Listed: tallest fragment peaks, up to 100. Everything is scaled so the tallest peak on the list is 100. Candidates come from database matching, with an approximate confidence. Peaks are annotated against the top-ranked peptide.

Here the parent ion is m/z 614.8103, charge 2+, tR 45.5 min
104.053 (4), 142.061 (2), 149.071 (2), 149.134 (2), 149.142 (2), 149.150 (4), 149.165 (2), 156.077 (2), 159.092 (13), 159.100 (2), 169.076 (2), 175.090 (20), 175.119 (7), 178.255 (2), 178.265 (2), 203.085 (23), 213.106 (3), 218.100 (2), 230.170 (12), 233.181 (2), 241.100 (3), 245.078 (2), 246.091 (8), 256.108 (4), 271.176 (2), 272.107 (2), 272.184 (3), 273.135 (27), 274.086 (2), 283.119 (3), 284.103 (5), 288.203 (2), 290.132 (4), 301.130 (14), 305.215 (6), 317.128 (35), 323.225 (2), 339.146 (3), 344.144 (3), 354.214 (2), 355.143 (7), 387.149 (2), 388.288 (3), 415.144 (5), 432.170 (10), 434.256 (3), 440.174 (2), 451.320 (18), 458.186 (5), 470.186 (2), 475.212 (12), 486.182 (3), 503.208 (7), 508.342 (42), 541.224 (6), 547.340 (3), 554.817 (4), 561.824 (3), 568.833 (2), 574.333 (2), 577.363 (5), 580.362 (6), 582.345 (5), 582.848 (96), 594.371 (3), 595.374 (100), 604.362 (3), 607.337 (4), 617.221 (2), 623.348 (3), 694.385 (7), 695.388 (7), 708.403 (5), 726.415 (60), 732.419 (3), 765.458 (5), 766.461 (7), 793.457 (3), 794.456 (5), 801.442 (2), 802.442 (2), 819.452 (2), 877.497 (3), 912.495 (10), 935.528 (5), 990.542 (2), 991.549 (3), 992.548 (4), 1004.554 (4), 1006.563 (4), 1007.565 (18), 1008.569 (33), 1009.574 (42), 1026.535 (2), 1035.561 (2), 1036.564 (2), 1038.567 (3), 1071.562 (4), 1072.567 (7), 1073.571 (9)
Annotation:
- y1, 451.320
- y2, 508.342
- y3, 595.374
- y4, 726.415
- y5, 912.495
- y6, 1026.535
- b2, 203.085
- b3, 317.128
- b4, 503.208
- y3-H2O, 577.363
- y4-H2O, 708.403
- b4-NH3, 486.182
- b5-NH3, 617.221
- a2, 175.090
- a4, 475.212
- int. MN, 246.091
- int. NW-CO, 273.135
- int. NW, 301.130
- int. MNW, 432.170
- immonium M, 104.053
- immonium W, 159.092
- tag ion, 305.215
ID: AMNWMSGK[TMTpro] (0.99)
Modified residues: a TMTpro tag on K8
Monoisotopic mass: 1227.6065 Da
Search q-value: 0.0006
Source protein: ATP-dependent 6-phosphofructokinase, muscle type (Pfkm, P47857)
Position in protein: 683-690
Measured neutral mass: 1227.606 Da

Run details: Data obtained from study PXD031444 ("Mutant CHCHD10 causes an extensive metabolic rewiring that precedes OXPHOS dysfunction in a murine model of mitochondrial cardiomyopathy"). Origin (species): Mus musculus. Experimental condition: material: heart. Protease used: trypsin. The fragmentation method was HCD, and the measurements were made on Orbitrap Fusion Lumos.